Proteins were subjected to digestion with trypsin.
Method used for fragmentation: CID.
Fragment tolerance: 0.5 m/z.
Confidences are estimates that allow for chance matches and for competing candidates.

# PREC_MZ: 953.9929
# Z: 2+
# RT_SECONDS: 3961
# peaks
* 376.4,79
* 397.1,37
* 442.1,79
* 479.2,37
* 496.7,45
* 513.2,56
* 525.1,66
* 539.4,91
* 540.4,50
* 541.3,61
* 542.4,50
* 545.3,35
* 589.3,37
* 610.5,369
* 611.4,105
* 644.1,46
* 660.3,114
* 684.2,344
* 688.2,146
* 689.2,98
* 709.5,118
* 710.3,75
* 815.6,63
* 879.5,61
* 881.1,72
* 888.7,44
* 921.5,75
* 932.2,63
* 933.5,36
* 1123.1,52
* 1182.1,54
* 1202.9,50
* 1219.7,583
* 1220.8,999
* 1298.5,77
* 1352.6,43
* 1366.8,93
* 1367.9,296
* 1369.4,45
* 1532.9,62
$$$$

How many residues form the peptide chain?
14 residues.

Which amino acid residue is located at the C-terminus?
It is lysine (K).

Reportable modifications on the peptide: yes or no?
Yes. Mods: a TMT 6/10/11-plex tag on K14.

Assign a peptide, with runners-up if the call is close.
YDYVFPENGLVAYK(+229.16) (almost certain)

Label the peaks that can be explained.
376.4 [y1], 539.4 [y2], 610.5 [y3], 709.5 [y4], 879.5 [y6], 1219.7 [y9], 1366.8 [y10], 684.2 [y10^2], 442.1 [b3], 541.3 [b4], 688.2 [b5], 513.2 [a4], 660.3 [a5], 611.4 [y3+i]

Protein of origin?
Phosphomannomutase 2 (PMM2, O15305, Homo sapiens), residues 64 to 77 (shared; other genes: 1).